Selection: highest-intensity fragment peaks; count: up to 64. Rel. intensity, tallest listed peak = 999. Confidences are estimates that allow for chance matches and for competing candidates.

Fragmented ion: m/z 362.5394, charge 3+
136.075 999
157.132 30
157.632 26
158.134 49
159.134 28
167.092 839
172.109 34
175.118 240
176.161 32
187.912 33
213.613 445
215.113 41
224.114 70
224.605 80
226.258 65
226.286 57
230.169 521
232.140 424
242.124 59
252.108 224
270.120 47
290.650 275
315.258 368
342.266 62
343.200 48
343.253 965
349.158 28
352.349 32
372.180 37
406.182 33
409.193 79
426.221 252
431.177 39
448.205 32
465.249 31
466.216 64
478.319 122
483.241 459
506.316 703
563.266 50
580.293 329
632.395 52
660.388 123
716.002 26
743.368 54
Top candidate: [TMT6plex]-IYPGH[Carbamidomethyl]GR
Conf.: 0.90
Modified residues: a TMT 6/10/11-plex tag on the N-terminus and carbamidomethylation on H5 | Theoretical neutral mass: 1084.5981 Da | Precursor mass error: -1.6 ppm | Explained intensity: 81% | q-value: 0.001 | Source protein: Large ribosomal subunit protein eL24 (RPL24, P83731) | Residues: 13-19 | Observed mass: 1084.596 Da
Fragment assignments:
175.118  y1
232.140  y2
426.221  y3
213.613  y3^2
483.241  y4
242.124  y4^2
580.293  y5
290.650  y5^2
372.180  y6^2
343.253  b1
506.316  b2
660.388  b4
215.113  y2-NH3
409.193  y3-NH3
466.216  y4-NH3
563.266  y5-NH3
315.258  a1
478.319  a2
632.395  a4
224.114  internal GH[Carbamidomethyl]-CO
252.108  internal GH[Carbamidomethyl]
349.158  internal PGH[Carbamidomethyl]
406.182  internal PGH[Carbamidomethyl]G
136.075  imm(Y)
230.169  cleaved tag

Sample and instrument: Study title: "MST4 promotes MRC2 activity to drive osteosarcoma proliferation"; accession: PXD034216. The sample comes from Homo sapiens. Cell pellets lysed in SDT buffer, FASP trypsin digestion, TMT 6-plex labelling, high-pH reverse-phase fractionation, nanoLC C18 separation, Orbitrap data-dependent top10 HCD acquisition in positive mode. The sample: strain: SaOS-2; material: osteosarcoma cells; tmt mix: MST4 overexpression and empty vector control, three replicates each. Proteolytic enzyme: trypsin. Instrument = Orbitrap Fusion; fragmentation = HCD.